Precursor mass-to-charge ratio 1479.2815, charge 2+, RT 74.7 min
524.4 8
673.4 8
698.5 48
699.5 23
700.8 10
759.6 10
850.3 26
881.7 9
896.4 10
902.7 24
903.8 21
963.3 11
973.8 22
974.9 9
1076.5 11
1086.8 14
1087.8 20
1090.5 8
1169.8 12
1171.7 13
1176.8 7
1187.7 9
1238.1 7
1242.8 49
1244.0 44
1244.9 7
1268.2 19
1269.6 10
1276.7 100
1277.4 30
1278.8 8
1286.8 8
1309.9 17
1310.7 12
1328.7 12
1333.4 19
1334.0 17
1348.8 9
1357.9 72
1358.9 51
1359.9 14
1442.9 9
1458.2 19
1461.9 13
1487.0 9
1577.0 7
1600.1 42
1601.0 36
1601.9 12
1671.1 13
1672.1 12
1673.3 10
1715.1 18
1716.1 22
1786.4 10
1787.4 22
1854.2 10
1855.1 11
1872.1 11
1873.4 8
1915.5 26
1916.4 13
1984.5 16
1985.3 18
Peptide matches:
  EYIPAVQ[Deamidated]AGLEDALEN[Deamidated]GVLAGFPLIDIK (50%)
Neutral mass: 2956.548 Da
Matched peaks:
mz,ion
673.4,b6
698.5,y6
699.5,y6 iso1
902.7,y8
973.8,y9
974.9,y9 iso1
1086.8,y10
1242.8,y12
1244.0,y12 iso1
1269.6,b12-H2O
1276.7,y25++
1333.4,y26++
1357.9,y13
1487.0,y14
1600.1,y15
1601.0,y15 iso1
1671.1,y16
1672.1,y16 iso1
1716.1,b16
1872.1,b18

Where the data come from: Organism of origin: Bacillus subtilis subsp. subtilis str. 168. Sample conditions: strain: 168 trp+; material: cells (intracellular proteins); extract: Lys-C digest; method: LTQ Orbitrap Elite, CID. Peptides were fragmented with CID. MS2 resolution: low (0.5 m/z tolerance).